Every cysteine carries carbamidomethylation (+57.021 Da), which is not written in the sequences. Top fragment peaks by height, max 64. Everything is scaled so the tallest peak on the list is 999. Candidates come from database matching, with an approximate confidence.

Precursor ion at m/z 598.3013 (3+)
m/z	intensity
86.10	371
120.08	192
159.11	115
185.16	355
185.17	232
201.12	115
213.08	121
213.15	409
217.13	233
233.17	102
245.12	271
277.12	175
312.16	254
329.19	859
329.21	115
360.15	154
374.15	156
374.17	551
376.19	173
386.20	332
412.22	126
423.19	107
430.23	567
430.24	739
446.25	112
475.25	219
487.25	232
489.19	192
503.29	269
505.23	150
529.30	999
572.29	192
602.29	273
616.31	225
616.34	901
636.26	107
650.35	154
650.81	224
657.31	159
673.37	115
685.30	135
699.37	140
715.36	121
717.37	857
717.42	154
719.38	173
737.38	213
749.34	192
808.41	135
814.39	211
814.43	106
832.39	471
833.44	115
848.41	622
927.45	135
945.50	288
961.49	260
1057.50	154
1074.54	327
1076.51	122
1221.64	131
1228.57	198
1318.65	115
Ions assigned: y4 = 430.24, y5 +V = 529.30, y6 +S = 616.34, y9 +LDT = 945.50, y10 +E = 1074.54, y12 +PF = 1318.65, b4 = 475.25, b6 +PF = 719.38, b7 +E = 848.41, b8 +L = 961.49, y7-H2O = 699.37, y10-NH3 = 1057.50, int(PFE) = 374.17, int(LFD) = 376.19, int(PFEL) = 487.25, int(DPFE) = 489.19, int(FELD) = 505.23, L/I immonium = 86.10, F immonium = 120.08
Peptide call: VLFDPFELDTSVTPGR
Estimated probability: 90%
Chemical formula: C82H125N19O26
Calculated monoisotopic mass: 1791.9043 Da
Precursor mass error: -12.4 ppm
Protein match: Periodic tryptophan protein 2 homolog (PWP2, Q15269)
Location: 734-749

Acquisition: The analysed material came from Homo sapiens. The protein sample was treated with trypsin for digestion. Spectrometer: TripleTOF 5600.